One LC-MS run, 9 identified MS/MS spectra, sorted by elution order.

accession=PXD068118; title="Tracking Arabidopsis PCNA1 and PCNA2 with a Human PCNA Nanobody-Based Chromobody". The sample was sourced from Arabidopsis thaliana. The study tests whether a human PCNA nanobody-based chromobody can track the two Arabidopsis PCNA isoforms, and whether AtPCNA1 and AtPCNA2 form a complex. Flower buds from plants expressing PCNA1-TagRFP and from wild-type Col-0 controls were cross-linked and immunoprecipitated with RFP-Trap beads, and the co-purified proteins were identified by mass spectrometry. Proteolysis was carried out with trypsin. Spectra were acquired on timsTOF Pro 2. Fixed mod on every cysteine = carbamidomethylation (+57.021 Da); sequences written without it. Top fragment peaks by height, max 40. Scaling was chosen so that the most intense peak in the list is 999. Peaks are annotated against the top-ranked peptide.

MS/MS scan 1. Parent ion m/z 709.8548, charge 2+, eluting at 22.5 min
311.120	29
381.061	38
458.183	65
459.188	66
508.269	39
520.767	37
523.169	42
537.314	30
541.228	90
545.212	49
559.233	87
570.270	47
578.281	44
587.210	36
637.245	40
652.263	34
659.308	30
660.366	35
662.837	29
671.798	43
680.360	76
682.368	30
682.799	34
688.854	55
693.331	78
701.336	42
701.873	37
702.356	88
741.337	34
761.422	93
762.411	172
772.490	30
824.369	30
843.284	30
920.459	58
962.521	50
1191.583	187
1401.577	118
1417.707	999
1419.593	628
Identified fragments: y5 = 660.366, y6 +T = 761.422, y10 = 1191.583, b4 = 458.183, b5 +T = 559.233, b5-H2O = 541.228, b7-H2O = 741.337, precursor-NH3(2+) = 701.336
Rank 1: NLDDTVTDEKLR
How sure: 0.90
Intensity explained: 17%
Residues whose order the peaks leave open: N1-L2, D8-R12

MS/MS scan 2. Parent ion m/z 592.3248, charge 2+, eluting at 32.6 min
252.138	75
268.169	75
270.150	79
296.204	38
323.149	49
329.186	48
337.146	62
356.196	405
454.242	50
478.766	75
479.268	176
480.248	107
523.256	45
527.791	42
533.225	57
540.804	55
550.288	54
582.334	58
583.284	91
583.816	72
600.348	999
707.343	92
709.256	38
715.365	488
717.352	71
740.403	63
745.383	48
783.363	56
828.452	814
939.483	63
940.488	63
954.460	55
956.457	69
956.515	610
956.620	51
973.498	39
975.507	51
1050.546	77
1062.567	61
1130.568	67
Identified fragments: y6 = 715.365, y7 +I = 828.452, y8 +Q = 956.515, y8(2+) = 478.766, b3 +QVQ = 356.196, b8 = 940.488, y8-NH3 = 939.483, precursor-NH3(2+) = 583.816
Rank 1: QVQIQTNQPK
How sure: 0.90
Intensity explained: 46%
Residues whose order the peaks leave open: Q1-V2, Q5-Q8, P9-K10

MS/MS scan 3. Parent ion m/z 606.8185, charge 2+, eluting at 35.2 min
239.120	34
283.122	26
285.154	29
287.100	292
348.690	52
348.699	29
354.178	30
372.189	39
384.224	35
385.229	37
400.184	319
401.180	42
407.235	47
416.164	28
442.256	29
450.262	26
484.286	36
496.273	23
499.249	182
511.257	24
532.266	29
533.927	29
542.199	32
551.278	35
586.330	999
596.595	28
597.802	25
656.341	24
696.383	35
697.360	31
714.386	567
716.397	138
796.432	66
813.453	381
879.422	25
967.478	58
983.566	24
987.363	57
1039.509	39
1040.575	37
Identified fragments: y5 = 586.330, y6 +Q = 714.386, y7 +V = 813.453, y7(2+) = 407.235, b3 +NGL = 285.154, b4 +D = 400.184, b5 +V = 499.249, y6-H2O = 696.383, y6-NH3 = 697.360, y6-H2O(2+) = 348.690, y7-NH3 = 796.432, a4 = 372.189
Rank 1: NGLDVQDPARK
How sure: 0.90
Intensity explained: 68%
Residues whose order the peaks leave open: N1-L3, D7-K11

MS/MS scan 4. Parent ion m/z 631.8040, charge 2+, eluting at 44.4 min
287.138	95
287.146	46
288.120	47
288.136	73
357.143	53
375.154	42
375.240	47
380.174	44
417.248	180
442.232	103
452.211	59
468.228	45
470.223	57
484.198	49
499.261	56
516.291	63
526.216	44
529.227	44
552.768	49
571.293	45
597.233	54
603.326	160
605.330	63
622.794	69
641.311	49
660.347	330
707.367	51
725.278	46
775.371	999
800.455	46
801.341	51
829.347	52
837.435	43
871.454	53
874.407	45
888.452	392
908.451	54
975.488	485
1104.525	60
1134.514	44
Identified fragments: y3 +EIR = 417.248, y4 +W = 603.326, y5 +G = 660.347, y6 +D = 775.371, y7 +L = 888.452, y8 +S = 975.488, y9 +E = 1104.525, y9(2+) = 552.768, b3 +SAE = 288.120, b4 +S = 375.154, b4-H2O = 357.143, b5-H2O = 470.223, precursor-H2O(2+) = 622.794
Rank 1: SAESLDGWEIR
How sure: 0.99
Intensity explained: 67%
Residues whose order the peaks leave open: S1-A2, E9-R11

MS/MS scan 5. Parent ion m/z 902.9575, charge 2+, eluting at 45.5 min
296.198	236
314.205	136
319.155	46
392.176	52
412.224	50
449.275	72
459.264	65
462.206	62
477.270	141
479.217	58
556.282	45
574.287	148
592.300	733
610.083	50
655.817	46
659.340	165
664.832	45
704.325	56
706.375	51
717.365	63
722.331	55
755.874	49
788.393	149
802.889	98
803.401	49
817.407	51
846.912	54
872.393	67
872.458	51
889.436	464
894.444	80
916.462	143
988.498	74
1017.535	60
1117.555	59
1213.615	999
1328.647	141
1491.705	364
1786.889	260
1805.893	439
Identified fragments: y5 = 659.340, y6 +E = 788.393, y7 +T = 889.436, y8 +V = 988.498, y10 +PQ = 1213.615, y11 +D = 1328.647, y11(2+) = 664.832, y12 +Y = 1491.705, y13(2+) +I = 802.889, b3 +LSI = 314.205, b4 +Y = 477.270, b5 +D = 592.300, b7 +PQ = 817.407, b8 +V = 916.462, b9 +T = 1017.535, y11-H2O(2+) = 655.817, b3-H2O = 296.198, b4-H2O = 459.264, b5-H2O = 574.287, a4 = 449.275, precursor-NH3(2+) = 894.444
Rank 1: LSIYDPQVTEDQIQR
How sure: 0.99
Intensity explained: 73%
Residues whose order the peaks leave open: L1-S2, P6-Q7, D11-R15

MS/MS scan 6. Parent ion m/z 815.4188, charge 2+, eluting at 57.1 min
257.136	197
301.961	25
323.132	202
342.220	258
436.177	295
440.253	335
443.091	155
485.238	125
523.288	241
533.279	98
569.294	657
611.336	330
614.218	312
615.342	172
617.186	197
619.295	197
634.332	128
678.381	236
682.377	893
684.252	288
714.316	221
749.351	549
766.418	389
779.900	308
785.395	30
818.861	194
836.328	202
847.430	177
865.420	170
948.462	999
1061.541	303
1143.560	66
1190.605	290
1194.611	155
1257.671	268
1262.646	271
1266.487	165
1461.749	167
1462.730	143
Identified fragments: y5 = 619.295, y7 +VE = 847.430, y8 +T = 948.462, y9 +L = 1061.541, y10 +E = 1190.605, y13 +SLA = 1461.749, y14(2+) +P = 779.900, b5 = 440.253, b6 +E = 569.294, b7 +L = 682.377, internal-PSLAEL = 611.336
Rank 1: APSLAELTVEDSELR
How sure: 0.99
Intensity explained: 45%
Residues whose order the peaks leave open: S3-A5, V9-E10, D11-R15

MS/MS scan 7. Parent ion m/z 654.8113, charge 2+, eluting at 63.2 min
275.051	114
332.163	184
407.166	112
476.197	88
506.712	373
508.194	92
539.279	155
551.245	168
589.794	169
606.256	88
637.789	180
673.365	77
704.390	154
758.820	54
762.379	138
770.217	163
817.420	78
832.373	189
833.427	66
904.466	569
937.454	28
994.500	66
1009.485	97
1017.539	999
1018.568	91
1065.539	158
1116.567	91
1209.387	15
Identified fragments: y6 = 704.390, y7 +E = 833.427, y8 +A = 904.466, y9 +L = 1017.539, b4 = 476.197
Rank 1: MCLAELLDESK
How sure: 0.90
Intensity explained: 39%
Residues whose order the peaks leave open: M1-C2, L6-K11

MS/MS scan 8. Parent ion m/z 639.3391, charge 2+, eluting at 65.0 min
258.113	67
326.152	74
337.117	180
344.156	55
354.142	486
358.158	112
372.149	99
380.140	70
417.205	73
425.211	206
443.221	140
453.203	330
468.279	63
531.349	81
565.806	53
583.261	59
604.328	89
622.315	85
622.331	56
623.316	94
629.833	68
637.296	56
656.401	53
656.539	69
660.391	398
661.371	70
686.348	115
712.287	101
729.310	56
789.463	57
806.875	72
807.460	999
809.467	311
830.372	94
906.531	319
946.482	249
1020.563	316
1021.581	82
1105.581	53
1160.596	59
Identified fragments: y5 = 531.349, y6 +E = 660.391, y7 +F = 807.460, y8 +V = 906.531, y9 +N = 1020.563, b2 +EQ = 258.113, b3 +N = 372.149, y7-H2O = 789.463, y10-H2O(2+) = 565.806, b3-H2O = 354.142, b4-H2O = 453.203, b6-H2O = 729.310, b7-H2O = 830.372, a3 = 344.156
Rank 1: EQNVFETLIGK
How sure: 0.99
Intensity explained: 56%
Residues whose order the peaks leave open: E1-Q2, T7-K11

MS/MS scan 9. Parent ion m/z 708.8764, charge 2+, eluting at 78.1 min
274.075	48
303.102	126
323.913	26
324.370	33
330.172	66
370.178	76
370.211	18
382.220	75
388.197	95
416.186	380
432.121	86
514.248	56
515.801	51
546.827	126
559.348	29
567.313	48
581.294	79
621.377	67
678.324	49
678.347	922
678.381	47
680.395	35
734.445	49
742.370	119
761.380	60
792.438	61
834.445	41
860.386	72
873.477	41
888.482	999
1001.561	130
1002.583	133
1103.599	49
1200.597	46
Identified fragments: y5 = 581.294, y6 +P = 678.347, y8 +PI = 888.482, y9 +L = 1001.561, b2 +(ac)-ME = 303.102, b3 +I = 416.186
Rank 1: (ac)-MEILPIPAESFK
How sure: 0.90
Intensity explained: 61%
Residues whose order the peaks leave open: M1-E2, P5-I6, A8-K12